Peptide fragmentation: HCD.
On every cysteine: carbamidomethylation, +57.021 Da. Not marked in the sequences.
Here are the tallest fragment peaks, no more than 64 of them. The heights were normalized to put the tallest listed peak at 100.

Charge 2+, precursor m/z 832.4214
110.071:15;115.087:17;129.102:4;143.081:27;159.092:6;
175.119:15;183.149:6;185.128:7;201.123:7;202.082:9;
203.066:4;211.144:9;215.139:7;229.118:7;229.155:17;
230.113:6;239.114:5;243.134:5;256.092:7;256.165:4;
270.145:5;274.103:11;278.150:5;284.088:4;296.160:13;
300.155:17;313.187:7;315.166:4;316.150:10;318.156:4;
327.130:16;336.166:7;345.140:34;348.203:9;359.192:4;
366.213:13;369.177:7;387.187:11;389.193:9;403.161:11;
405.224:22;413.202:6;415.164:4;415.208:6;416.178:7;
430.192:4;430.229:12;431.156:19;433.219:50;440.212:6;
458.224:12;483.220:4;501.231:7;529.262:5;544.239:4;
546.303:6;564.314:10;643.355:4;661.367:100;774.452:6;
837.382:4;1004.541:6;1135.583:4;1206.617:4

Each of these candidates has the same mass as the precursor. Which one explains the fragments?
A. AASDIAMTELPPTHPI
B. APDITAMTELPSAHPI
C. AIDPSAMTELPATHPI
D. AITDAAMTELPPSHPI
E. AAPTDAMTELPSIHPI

Which one? A, AASDIAMTELPPTHPI.

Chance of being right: 0.99
Peaks accounted for: 229.155 [y2], 366.213 [y3], 564.314 [y5], 661.367 [y6], 774.452 [y7], 1004.541 [y9], 1135.583 [y10], 1206.617 [y11], 143.081 [b2], 230.113 [b3], 345.140 [b4], 458.224 [b5], 529.262 [b6], 211.144 [y2-18], 348.203 [y3-18], 546.303 [y5-18], 643.355 [y6-18], 327.130 [b4-18], 440.212 [b5-18], 115.087 [a2], 430.229 [a5], 185.128 [int. IA], 201.123 [int. DI-28], 203.066 [int. SD], 215.139 [int. EL-28], 229.118 [int. DI], 239.114 [int. TH], 243.134 [int. EL], 256.092 [int. ASD-18], 274.103 [int. ASD], 278.150 [int. PPT-18], 296.160 [int. PPT], 300.155 [int. DIA], 316.150 [int. SDI], 318.156 [int. PTH-18], 336.166 [int. PTH], 387.187 [int. ASDI], 433.219 [int. PPTH], 110.071 [immonium H]